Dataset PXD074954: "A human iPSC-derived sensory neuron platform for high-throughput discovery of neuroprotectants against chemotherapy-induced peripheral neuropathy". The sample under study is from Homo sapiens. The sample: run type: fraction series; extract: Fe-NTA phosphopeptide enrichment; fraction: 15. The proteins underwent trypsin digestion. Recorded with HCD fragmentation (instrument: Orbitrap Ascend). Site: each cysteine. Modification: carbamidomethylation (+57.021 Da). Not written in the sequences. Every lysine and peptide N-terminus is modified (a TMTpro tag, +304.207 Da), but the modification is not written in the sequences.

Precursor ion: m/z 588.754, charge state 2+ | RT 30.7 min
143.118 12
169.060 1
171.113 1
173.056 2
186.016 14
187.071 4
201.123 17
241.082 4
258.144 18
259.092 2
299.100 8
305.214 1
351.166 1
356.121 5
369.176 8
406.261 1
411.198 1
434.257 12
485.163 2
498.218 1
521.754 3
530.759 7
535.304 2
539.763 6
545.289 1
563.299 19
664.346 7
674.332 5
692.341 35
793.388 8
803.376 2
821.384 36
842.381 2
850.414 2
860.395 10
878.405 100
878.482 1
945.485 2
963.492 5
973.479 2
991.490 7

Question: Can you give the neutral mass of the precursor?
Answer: 1175.493 Da, which is the difference m/z − 1.00728 multiplied by 2.

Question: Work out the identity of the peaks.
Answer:
- y1 +S(ph), 186.016
- y2 +I, 299.100
- y3 +G, 356.121
- y4 +E, 485.163
- b1 +E, 434.257
- b2 +E, 563.299
- b3 +E, 692.341
- b4 +E, 821.384
- b5 +G, 878.405
- b6 +I, 991.490
- y2-H3PO4, 201.123
- y3-H3PO4, 258.144
- b2-H2O, 545.289
- b3-H2O, 674.332
- b4-H2O, 803.376
- b5-H2O, 860.395
- b6-H2O, 973.479
- a1, 406.261
- a2, 535.304
- a3, 664.346
- a4, 793.388
- a5, 850.414
- a6, 963.492
- precursor-H3PO4^2+, 539.763
- GI-CO internal, 143.118
- EG-H2O internal, 169.060
- GI internal, 171.113
- EG internal, 187.071
- EE-H2O internal, 241.082
- EE internal, 259.092
- cleaved tag, 305.214

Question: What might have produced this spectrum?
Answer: EEEEGIS(ph)
Posterior probability: 85%
Could also be: EEEEGLS(ph) (10%)
The I/L forms fit the peaks equally well.

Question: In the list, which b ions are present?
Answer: b1, b2, b3, b4, b5 and b6.

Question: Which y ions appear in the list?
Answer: y1, y2, y3 and y4.

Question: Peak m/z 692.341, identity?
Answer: It is b3 at m/z 692.341: the first 3 residues (EEE), charge 1+.